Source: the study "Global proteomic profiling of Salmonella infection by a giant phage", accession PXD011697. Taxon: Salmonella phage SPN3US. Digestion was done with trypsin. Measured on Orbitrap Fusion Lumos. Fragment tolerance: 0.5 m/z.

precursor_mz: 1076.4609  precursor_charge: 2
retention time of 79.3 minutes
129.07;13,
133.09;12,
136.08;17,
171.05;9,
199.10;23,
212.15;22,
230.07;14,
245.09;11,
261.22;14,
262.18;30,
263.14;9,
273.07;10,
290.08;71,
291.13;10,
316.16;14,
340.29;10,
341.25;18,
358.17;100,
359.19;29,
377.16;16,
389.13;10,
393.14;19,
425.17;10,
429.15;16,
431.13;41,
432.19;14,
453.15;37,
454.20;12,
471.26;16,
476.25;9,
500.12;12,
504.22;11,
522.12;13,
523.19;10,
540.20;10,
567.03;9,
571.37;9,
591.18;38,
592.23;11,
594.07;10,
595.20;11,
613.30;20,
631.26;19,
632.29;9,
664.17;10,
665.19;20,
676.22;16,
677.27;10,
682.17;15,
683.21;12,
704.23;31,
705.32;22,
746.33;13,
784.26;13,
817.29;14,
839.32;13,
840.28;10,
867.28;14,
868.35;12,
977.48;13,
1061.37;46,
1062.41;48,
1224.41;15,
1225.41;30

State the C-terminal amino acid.
That is lysine (K).

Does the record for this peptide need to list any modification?
Yes, it carries carbamidomethylation on C1 and carbamidomethylation on C13.

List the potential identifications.
C[+57.0215]EYNDFVYPFADC[+57.0215]IPNK
Assignment confidence: 99%

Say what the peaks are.
358.17 is y3; 290.08 is b2; 1061.37 is y9; 453.15 is b3; 359.19 is y3 iso1; 665.19 is b5-NH3; 613.30 is y5-H2O; 631.26 is y5; 136.08 is immonium Y; 471.26 is y4; 1224.41 is y10; 682.17 is b5; 817.29 is y7; 261.22 is y2; 129.07 is y1-H2O; 746.33 is y6; 133.09 is a1; 664.17 is b5-H2O; 425.17 is a3; 567.03 is b4; 632.29 is y5 iso1

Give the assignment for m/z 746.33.
For m/z 746.33, the assignment is y6: the last 6 residues (DCIPNK), charge 1+.

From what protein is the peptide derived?
Putative virion structural protein 18 (SPN3US_0152, G5DEP5), residues 235 to 251.